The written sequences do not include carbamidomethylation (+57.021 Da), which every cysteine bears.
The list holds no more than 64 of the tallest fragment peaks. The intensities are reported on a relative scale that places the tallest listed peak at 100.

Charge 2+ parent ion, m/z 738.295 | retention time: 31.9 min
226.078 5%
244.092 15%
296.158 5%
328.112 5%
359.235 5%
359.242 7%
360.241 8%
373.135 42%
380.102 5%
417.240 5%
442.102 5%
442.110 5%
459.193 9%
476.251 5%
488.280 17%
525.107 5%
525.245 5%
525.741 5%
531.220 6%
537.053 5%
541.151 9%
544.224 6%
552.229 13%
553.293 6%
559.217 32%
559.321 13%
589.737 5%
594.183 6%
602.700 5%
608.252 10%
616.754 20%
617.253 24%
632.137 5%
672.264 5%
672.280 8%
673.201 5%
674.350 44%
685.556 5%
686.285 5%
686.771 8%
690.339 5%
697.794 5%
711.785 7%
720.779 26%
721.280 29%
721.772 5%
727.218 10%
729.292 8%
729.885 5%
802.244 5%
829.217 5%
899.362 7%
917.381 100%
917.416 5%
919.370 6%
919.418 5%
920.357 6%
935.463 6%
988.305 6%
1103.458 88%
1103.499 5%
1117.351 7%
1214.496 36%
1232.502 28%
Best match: DQEWY(ph)DAEIAR
Certainty: very high
Elemental formula: C61H87N16O25P; Matched intensity: 66%; Source protein: Coiled-coil domain-containing protein 50 (CCDC50, Q8IVM0); Residues: 170-180; Order not shown by the fragments: D1-Q2, I9-R11
Interpreted peaks:
y3 +IAR	359.242
y4 +E	488.280
y5 +A	559.321
y6 +D	674.350
y7 +Y(ph)	917.381
y7(2+)	459.193
y8 +W	1103.458
y8(2+)	552.229
y9 +E	1232.502
y9(2+)	616.754
b2 +DQ	244.092
b3 +E	373.135
b4 +W	559.217
b5 +Y(ph)	802.244
b7 +DA	988.305
b8 +E	1117.351
y7-H2O	899.362
y9-H2O	1214.496
y10-NH3(2+)	672.264
b2-H2O	226.078
a4	531.220
precursor-H2O(2+)	729.292
y9(2+) M+1	617.253

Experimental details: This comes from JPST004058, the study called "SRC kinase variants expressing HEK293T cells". The sample originates from Homo sapiens. Lysate digested with EasyPep Mini kit; phosphopeptides enriched with High-Select TiO2 kit; LC-MS/MS. Conditions of this sample: strain: HEK293T; material: cell lysate; extract: TiO2 phosphopeptide enrichment. The sample was digested using trypsin.